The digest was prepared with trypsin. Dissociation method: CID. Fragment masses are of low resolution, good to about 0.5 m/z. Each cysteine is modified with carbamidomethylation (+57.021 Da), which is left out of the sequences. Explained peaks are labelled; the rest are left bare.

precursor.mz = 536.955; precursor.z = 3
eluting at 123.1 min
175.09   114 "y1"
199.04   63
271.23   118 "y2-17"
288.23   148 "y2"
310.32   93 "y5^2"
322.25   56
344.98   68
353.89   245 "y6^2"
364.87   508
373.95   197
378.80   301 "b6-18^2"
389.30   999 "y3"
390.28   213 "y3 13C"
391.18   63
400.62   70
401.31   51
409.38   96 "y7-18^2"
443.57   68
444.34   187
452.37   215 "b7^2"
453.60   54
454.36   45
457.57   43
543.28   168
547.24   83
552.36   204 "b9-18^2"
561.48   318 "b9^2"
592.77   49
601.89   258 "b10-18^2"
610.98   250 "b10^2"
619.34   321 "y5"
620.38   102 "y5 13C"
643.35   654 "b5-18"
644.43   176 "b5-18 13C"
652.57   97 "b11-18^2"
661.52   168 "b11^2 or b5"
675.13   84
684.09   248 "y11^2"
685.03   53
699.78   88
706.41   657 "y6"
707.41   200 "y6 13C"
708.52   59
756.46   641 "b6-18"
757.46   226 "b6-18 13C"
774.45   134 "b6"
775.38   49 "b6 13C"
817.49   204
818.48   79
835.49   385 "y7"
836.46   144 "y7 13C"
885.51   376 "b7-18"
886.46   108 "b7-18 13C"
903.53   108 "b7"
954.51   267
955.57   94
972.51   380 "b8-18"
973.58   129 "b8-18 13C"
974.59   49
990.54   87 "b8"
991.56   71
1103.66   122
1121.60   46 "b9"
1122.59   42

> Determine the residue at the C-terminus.
Arginine, R.

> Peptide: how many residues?
It has 13 residues.

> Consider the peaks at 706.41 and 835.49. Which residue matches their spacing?
The observed gap, 129.08, agrees with the residue mass of glutamate (E), 129.04.

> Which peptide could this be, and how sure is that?
ELDRFIESMVTIR (prob. 99%)

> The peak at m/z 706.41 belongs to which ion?
m/z 706.41 is assigned as y6, that is, the last 6 residues (SMVTIR), charge 1+.

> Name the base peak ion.
m/z: 389.30 | Ion: y3 | Description: the last 3 residues (TIR), charge 1+

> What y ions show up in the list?
y1, y2, y3, y5, y6, y7 and y11.

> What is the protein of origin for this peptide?
Glycine dehydrogenase (decarboxylating) (gcvP, Q6MPZ6, Bdellovibrio bacteriovorus), residues 864 to 876.